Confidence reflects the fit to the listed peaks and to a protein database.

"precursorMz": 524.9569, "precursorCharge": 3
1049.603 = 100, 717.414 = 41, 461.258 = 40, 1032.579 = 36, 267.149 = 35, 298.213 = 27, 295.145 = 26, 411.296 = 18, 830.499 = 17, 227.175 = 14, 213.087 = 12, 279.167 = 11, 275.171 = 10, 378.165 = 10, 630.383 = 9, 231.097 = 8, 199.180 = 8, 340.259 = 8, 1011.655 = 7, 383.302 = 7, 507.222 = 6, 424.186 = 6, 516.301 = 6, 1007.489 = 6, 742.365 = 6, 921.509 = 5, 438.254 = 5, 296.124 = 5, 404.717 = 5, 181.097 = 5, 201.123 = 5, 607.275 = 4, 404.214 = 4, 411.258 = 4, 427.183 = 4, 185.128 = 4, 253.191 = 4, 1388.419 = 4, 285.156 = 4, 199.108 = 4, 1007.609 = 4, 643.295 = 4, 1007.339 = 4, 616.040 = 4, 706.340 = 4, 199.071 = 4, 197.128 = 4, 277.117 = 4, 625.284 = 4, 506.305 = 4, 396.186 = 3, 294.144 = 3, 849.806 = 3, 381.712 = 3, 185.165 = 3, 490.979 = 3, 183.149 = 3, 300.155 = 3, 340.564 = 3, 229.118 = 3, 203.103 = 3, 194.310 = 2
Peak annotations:
* 717.414 = y7
* 830.499 = y8
* 275.171 = y3
* 630.383 = y6
* 742.365 = b7
* 201.123 = y2-NH3
* 404.214 = y4
* 427.183 = b4-H2O
* 643.295 = b6
* 199.071 = b2-H2O
* 625.284 = b6-H2O
Candidate: ESLDPTVISIIEGAK picked at isotope +1 (confidence 0.90)
Chemical formula: C69H118N16O25; Theoretical neutral mass: 1570.8454 Da; Explained intensity: 18%; Bond coverage: 6 of 14; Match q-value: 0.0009; Order not fixed by the main ion series: E1-T6, G13-K15

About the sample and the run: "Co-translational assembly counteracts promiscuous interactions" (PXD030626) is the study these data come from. The origin of the sample is Saccharomyces cerevisiae. Strep-Tactin affinity pull-down eluates reduced (TCEP), alkylated (IAA), S-trap tryptic digestion, OASIS desalting; nano-LC C18 (50 cm) 90 min gradient, data-dependent HCD on Orbitrap Fusion Lumos. The protein sample was treated with trypsin for digestion. Acquired on Orbitrap Fusion Lumos. The software merged each recognised isotope cluster into one peak at charge 1.